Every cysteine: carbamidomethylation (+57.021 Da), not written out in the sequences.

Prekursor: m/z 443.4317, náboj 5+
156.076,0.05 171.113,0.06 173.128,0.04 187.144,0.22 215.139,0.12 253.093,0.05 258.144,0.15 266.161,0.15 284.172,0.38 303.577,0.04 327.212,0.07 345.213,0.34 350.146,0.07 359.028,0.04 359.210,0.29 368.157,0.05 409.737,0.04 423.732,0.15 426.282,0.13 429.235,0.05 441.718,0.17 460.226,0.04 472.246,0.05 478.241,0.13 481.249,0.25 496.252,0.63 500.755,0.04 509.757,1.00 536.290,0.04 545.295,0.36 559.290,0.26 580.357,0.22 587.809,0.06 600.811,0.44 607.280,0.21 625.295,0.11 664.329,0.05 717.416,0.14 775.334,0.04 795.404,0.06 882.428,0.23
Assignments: 284.17 is y2 +HK | 496.25 is y4 +PD | 625.30 is y5 +E | 795.40 is y7 +GL | 882.43 is y8 +S | 441.72 is y8^2 | 171.11 is b2 +AV | 327.21 is b3 +R | 426.28 is b4 +V | 580.36 is b6 +PG | 717.42 is b7 +H | 359.21 is b7^2 | 423.73 is b8^2 +E | 481.25 is b9^2 +D | 509.76 is b10^2 +G | 559.29 is b11^2 +V | 266.16 is y2-18 | 478.24 is y4-18 | 607.28 is y5-18 | 472.25 is b9-18^2 | 500.76 is b10-18^2 | 600.81 is b12-18^2 | 187.14 is int. TI-28 | 215.14 is int. TI | 253.09 is int. DH | 258.14 is int. GVT | 350.15 is int. PDH
Sequence: AVRVPGHEDGVTISGLEPDHK (confidence 99%)
Calculated mass: 2212.1236 Da
Precursor mass error: -0.7 ppm
Explained intensity: 82%
Bond coverage: 14 of 20
From protein: Tenascin-X (TNXB, P22105)

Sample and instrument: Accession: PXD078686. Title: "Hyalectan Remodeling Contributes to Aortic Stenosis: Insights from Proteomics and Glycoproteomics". The origin of the sample is Homo sapiens. The sample: material: aortic valve leaflet; extract: 4 M guanidine hydrochloride extract (core matrisome), deglycosylated. Digest: trypsin. Note that the data were acquired on Q Exactive HF with HCD fragmentation.